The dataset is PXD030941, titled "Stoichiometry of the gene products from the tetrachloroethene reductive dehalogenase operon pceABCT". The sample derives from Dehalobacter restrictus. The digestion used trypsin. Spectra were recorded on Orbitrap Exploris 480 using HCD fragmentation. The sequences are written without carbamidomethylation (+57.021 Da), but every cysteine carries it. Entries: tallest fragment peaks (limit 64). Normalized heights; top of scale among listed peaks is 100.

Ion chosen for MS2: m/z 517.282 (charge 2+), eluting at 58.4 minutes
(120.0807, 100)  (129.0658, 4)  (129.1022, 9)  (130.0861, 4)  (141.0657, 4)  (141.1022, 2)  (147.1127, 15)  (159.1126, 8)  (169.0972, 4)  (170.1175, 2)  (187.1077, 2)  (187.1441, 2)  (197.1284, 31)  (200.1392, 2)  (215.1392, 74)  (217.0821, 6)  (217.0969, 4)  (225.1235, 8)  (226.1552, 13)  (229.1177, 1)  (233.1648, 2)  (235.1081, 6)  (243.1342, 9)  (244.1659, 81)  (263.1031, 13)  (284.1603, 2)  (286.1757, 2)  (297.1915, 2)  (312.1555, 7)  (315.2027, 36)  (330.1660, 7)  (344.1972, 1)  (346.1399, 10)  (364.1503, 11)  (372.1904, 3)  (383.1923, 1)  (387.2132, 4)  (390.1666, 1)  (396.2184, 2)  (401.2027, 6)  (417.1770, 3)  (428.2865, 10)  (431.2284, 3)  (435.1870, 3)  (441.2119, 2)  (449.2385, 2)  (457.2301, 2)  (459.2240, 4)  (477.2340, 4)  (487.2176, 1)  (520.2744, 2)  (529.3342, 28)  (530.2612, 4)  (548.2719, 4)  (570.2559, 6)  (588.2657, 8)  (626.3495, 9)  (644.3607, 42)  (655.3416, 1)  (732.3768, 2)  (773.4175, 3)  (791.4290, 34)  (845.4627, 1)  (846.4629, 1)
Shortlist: {"ELFDTIAPK": "firm, 99%"}
Molecular formula: C48H76N10O15 | Calculated mass: 1032.5492 Da | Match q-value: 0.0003 | Observed mass: 1032.549 Da | Order taken from the database: E1-L2
Marked peaks:
120.0807	imm F
129.1022	y(1)-H2O
130.0861	y(1)-NH3
141.1022	internal-AP-CO
147.1127	y(1)
169.0972	internal-AP
215.1392	a(2)
217.0821	internal-DT
225.1235	b(2)-H2O
226.1552	y(2)-H2O
235.1081	internal-FD-CO
243.1342	b(2)
244.1659	y(2)
263.1031	internal-FD
286.1757	internal-TIA
297.1915	y(3)-H2O
312.1555	internal-DTI-H2O
315.2027	y(3)
330.1660	internal-DTI
346.1399	internal-FDT-H2O
364.1503	internal-FDT
372.1904	b(3)-H2O
387.2132	y(7)-H2O++
396.2184	y(7)++
401.2027	internal-DTIA
428.2865	y(4)
477.2340	internal-LFDT
487.2176	b(4)-H2O
529.3342	y(5)
588.2657	b(5)-H2O
626.3495	y(6)-H2O
644.3607	y(6)
773.4175	y(7)-H2O
791.4290	y(7)